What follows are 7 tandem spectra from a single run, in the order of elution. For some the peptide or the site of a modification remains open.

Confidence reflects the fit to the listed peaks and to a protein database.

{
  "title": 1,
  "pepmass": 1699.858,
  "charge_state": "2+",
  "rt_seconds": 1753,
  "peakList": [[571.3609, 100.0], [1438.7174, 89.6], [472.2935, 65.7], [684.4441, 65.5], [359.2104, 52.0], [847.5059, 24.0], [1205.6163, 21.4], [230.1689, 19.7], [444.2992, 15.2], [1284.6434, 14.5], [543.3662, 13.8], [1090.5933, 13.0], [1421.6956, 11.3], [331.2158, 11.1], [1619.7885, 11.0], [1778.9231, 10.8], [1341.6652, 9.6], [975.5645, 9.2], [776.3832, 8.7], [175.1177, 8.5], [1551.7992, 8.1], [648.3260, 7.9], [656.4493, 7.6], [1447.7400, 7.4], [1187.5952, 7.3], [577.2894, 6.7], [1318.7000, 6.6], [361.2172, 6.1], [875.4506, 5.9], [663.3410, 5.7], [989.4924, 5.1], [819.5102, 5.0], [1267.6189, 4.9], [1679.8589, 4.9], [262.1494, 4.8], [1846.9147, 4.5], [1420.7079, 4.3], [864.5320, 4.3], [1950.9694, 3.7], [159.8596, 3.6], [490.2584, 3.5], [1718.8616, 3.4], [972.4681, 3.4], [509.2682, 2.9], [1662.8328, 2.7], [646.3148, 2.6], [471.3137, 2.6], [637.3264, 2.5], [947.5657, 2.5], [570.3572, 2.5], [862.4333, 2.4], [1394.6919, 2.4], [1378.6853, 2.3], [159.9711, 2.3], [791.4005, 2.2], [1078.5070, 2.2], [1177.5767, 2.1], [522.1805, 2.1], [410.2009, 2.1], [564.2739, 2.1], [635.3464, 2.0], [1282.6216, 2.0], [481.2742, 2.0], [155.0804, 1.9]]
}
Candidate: (+229.16)-EIVIYQDDLEGDVQIPGPPTNVQASEVSR at M+1 [99%]
Matched peaks: 175.1177 = y1 | 262.1494 = y2 | 361.2172 = y3 | 490.2584 = y4 | 577.2894 = y5 | 648.3260 = y6 | 776.3832 = y7 | 875.4506 = y8 | 989.4924 = y9 | 1187.5952 = y11 | 1284.6434 = y12 | 1341.6652 = y13 | 1438.7174 = y14 | 1551.7992 = y15 | 1679.8589 = y16 | 1778.9231 = y17 | 1950.9694 = y19 | 359.2104 = b1 | 472.2935 = b2 | 571.3609 = b3 | 684.4441 = b4 | 847.5059 = b5 | 975.5645 = b6 | 1090.5933 = b7 | 1205.6163 = b8 | 1318.7000 = b9 | 1447.7400 = b10 | 1619.7885 = b12 | 1718.8616 = b13 | 1846.9147 = b14 | 972.4681 = y9-NH3 | 1267.6189 = y12-NH3 | 1420.7079 = y14-H2O | 1421.6956 = y14-NH3 | 1662.8328 = y16-NH3 | 331.2158 = a1 | 444.2992 = a2 | 543.3662 = a3 | 656.4493 = a4 | 819.5102 = a5 | 947.5657 = a6 | 155.0804 = int. PG | 410.2009 = int. PPTN | 509.2682 = int. PPTNV | 522.1805 = int. YQDD | 564.2739 = int. PGPPTN | 637.3264 = int. PPTNVQ | 230.1689 = cleaved tag

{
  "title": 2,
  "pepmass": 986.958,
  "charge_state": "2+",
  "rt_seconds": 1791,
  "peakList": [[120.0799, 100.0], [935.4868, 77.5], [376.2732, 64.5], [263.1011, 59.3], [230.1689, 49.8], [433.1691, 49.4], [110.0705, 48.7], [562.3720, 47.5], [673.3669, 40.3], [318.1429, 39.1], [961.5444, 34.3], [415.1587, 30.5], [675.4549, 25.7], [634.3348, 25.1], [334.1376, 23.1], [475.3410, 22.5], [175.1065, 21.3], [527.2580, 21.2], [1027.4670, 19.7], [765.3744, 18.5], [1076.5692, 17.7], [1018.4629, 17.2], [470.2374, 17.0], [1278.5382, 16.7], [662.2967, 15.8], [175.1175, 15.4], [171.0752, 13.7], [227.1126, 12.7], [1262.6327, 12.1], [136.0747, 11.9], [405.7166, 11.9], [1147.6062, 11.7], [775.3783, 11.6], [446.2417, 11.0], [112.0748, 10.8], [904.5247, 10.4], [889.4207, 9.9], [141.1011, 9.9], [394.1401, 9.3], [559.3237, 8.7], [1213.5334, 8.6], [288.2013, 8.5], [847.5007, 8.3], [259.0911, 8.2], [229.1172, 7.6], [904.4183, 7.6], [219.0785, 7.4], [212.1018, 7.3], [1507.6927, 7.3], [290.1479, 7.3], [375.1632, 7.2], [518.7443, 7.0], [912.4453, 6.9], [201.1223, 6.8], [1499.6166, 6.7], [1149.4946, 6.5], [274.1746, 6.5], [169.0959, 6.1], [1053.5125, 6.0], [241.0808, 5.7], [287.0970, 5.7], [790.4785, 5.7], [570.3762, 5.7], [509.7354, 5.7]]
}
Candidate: (+229.16)-MEGDLNEMEIQLNHA [75%] or something else [25%]
Matched peaks: 227.1126 = y2 | 662.2967 = b4 | 775.3783 = b5 | 889.4207 = b6 | 1018.4629 = b7 | 1149.4946 = b8 | 1278.5382 = b9 | 110.0705 = imm(H) | 230.1689 = cleaved tag

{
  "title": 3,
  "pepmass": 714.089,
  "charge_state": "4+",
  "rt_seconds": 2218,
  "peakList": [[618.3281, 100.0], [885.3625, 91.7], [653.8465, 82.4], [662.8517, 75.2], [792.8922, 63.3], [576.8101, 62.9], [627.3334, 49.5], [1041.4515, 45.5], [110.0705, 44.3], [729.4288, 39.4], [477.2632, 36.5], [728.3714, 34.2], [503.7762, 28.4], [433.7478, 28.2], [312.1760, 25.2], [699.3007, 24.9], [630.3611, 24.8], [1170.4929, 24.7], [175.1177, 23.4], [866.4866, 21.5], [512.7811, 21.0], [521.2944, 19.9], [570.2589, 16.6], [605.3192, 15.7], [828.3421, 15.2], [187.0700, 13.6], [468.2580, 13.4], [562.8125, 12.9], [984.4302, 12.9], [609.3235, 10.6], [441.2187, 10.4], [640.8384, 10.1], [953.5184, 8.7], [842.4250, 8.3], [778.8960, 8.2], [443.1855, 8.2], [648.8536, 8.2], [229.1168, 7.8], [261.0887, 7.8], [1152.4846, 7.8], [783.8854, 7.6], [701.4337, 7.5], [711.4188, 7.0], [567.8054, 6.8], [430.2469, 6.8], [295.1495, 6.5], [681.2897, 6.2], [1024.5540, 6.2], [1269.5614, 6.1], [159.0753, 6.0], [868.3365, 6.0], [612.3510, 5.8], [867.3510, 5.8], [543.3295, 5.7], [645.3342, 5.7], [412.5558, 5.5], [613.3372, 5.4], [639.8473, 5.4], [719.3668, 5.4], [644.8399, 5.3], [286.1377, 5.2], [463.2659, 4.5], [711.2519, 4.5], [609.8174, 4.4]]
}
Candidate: no peptide assigned

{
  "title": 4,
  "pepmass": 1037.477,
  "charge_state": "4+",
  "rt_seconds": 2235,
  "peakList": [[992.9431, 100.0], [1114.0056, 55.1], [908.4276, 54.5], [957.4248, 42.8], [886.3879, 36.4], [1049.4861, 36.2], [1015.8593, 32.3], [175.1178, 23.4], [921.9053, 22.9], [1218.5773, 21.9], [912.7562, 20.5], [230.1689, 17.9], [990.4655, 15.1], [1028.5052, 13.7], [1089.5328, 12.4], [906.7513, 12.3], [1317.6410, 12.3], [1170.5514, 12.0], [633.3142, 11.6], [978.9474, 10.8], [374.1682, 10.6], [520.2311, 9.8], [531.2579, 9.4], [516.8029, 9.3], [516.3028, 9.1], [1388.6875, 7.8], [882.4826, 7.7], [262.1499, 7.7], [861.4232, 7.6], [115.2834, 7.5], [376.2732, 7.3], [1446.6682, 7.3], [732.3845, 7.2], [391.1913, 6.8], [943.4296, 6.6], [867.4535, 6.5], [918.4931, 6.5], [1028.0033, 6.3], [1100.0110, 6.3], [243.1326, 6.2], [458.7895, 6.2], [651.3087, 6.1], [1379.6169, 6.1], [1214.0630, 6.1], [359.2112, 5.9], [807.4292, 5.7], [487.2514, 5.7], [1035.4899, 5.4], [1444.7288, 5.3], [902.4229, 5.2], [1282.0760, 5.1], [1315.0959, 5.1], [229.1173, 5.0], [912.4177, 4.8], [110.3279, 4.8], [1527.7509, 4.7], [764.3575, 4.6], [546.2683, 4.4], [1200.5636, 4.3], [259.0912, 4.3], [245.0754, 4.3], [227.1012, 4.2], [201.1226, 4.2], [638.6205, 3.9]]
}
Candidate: (+229.16)-EGDELGEGERPEEDAAAIELSSDEAVEVEEVIEESR at M+1 [99%]
Matched peaks: 175.1178 = y1 | 262.1499 = y2 | 391.1913 = y3 | 520.2311 = y4 | 633.3142 = y5 | 732.3845 = y6 | 861.4232 = y7 | 990.4655 = y8 | 1089.5328 = y9 | 1218.5773 = y10 | 1317.6410 = y11 | 1388.6875 = y12 | 359.2112 = b1 | 531.2579 = b3 | 651.3087 = b10 2+ | 764.3575 = b12 2+ | 886.3879 = b14 2+ | 921.9053 = b15 2+ | 957.4248 = b16 2+ | 992.9431 = b17 2+ | 1049.4861 = b18 2+ | 1114.0056 = b19 2+ | 1170.5514 = b20 2+ | 1214.0630 = b21 2+ | 1315.0959 = b23 2+ | 1379.6169 = b24 2+ | 374.1682 = y3-NH3 | 1200.5636 = y10-H2O | 201.1226 = int. LS | 227.1012 = int. PE | 229.1173 = int. VE | 243.1326 = int. EL | 245.0754 = int. DE | 259.0912 = int. EE | 230.1689 = cleaved tag

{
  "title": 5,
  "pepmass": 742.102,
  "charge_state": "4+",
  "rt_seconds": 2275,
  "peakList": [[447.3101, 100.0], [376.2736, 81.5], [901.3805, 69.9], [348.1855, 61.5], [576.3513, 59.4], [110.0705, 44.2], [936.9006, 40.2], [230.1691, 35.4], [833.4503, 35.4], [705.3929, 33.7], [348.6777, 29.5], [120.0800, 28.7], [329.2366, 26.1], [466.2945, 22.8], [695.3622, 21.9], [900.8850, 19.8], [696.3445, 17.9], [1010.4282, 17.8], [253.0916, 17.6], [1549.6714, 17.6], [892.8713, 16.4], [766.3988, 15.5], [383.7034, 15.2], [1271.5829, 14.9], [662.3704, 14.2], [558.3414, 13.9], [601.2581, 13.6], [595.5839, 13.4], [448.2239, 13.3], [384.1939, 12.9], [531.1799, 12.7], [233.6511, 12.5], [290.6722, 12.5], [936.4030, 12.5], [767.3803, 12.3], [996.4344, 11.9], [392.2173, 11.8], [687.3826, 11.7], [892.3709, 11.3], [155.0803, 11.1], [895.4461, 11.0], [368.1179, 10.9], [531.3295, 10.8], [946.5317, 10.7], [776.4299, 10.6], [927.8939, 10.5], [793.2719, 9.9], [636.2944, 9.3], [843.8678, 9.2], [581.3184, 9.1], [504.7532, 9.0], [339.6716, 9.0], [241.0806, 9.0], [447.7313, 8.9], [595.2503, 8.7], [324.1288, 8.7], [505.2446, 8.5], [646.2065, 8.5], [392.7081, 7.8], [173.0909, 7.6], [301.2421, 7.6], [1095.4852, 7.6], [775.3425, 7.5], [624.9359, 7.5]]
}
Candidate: (+229.16)-VHNDAQ(+0.98)NFDYDHDAFLGAEEAK(+229.16) [60%] or (+229.16)-VHN(+0.98)DAQNFDYDHDAFLGAEEAK(+229.16) [30%] or (+229.16)-VHNDAQN(+0.98)FDYDHDAFLGAEEAK(+229.16) [10%]
These differ only in where the modification sits.
Matched peaks for the leading candidate: 376.2736 = y1 | 447.3101 = y2 | 576.3513 = y3 | 705.3929 = y4 | 776.4299 = y5 | 833.4503 = y6 | 946.5317 = y7 | 329.2366 = b1 | 466.2945 = b2 | 233.6511 = b2 2+ | 290.6722 = b3 2+ | 695.3622 = b4 | 348.1855 = b4 2+ | 766.3988 = b5 | 383.7034 = b5 2+ | 895.4461 = b6 | 448.2239 = b6 2+ | 505.2446 = b7 2+ | 1271.5829 = b9 | 636.2944 = b9 2+ | 1549.6714 = b11 | 775.3425 = b11 2+ | 843.8678 = b12 2+ | 901.3805 = b13 2+ | 601.2581 = b13 3+ | 936.9006 = b14 2+ | 624.9359 = b14 3+ | 1010.4282 = b15 2+ | 1095.4852 = b17 2+ | 558.3414 = y3-H2O | 687.3826 = y4-H2O | 339.6716 = b4-NH3 2+ | 892.3709 = b13-H2O 2+ | 892.8713 = b13-NH3 2+ | 927.8939 = b14-H2O 2+ | 301.2421 = a1 | 253.0916 = int. DH | 324.1288 = int. HDA | 368.1179 = int. DHD | 531.1799 = int. DYDH | 110.0705 = imm(H) | 120.0800 = imm(F) | 230.1691 = cleaved tag

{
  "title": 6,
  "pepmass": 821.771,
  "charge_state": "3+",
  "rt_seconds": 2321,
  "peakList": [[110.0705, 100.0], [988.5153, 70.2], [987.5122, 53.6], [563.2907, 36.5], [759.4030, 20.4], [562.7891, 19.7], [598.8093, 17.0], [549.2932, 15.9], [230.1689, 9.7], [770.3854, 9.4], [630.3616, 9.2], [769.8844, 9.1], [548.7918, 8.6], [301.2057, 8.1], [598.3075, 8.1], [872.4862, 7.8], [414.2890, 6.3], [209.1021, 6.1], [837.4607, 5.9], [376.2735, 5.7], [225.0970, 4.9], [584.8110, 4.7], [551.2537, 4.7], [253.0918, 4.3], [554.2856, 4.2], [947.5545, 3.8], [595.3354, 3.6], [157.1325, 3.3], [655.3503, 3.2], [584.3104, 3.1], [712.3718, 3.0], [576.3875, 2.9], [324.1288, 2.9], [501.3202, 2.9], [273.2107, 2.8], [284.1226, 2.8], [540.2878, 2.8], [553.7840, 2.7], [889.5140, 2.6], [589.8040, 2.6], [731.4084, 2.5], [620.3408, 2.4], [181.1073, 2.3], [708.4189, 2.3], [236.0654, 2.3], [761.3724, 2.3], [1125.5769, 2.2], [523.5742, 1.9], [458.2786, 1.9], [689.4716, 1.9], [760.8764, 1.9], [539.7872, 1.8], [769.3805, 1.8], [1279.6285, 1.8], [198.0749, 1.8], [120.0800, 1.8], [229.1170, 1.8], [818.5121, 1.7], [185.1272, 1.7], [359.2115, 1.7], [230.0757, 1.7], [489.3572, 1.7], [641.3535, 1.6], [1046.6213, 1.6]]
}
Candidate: (+229.16)-EVHLEPSEEHVEELSLK(+229.16) at M+1 [99%]
Matched peaks: 376.2735 = y1 | 489.3572 = y2 | 576.3875 = y3 | 689.4716 = y4 | 818.5121 = y5 | 947.5545 = y6 | 1046.6213 = y7 | 359.2115 = b1 | 458.2786 = b2 | 595.3354 = b3 | 708.4189 = b4 | 837.4607 = b5 | 1279.6285 = b9 | 110.0705 = imm(H) | 230.1689 = cleaved tag

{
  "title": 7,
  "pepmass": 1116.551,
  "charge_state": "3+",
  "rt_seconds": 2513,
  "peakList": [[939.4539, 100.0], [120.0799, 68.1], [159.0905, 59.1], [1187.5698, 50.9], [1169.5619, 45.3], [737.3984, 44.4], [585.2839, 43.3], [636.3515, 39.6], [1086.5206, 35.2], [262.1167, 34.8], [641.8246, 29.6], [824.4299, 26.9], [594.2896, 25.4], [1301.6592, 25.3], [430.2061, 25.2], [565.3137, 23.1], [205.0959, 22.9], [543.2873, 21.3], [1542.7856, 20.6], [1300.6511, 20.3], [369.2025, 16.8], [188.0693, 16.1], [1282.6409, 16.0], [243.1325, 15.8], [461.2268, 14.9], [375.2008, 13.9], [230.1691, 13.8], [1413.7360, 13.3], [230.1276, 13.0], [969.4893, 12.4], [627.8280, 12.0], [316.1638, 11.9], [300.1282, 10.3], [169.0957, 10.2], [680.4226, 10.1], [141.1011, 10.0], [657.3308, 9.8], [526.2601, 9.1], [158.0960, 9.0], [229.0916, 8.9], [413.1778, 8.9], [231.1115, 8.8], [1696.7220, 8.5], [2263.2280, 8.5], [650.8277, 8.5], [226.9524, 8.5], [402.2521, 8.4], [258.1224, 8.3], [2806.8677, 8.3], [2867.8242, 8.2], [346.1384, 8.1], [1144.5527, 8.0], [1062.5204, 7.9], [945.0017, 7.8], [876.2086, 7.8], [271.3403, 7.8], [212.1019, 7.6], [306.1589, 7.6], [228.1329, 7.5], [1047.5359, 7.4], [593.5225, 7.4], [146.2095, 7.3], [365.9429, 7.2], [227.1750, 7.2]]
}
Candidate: (+229.16)-ATYATSDFTLLELNNAANPAFNLFWAGW [90%]
Matched peaks: 205.0959 = y1 | 262.1167 = y2 | 402.2521 = b2 | 565.3137 = b3 | 636.3515 = b4 | 737.3984 = b5 | 824.4299 = b6 | 939.4539 = b7 | 1086.5206 = b8 | 1187.5698 = b9 | 1300.6511 = b10 | 1413.7360 = b11 | 1542.7856 = b12 | 1169.5619 = b9-H2O | 1282.6409 = b10-H2O | 141.1011 = int. PA-CO | 169.0957 = int. PA | 212.1019 = int. NP | 227.1750 = int. LL | 228.1329 = int. LN | 229.0916 = int. NN | 230.1276 = int. WA-CO | 243.1325 = int. LE | 258.1224 = int. WA | 300.1282 = int. NNA | 316.1638 = int. PAF | 375.2008 = int. FNL | 430.2061 = int. NPAF | 543.2873 = int. PAFNL | 120.0799 = imm(F) | 159.0905 = imm(W) | 230.1691 = cleaved tag | 1301.6592 = b10 isotope

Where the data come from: Digestion was done with trypsin. Fragmentation mode: HCD.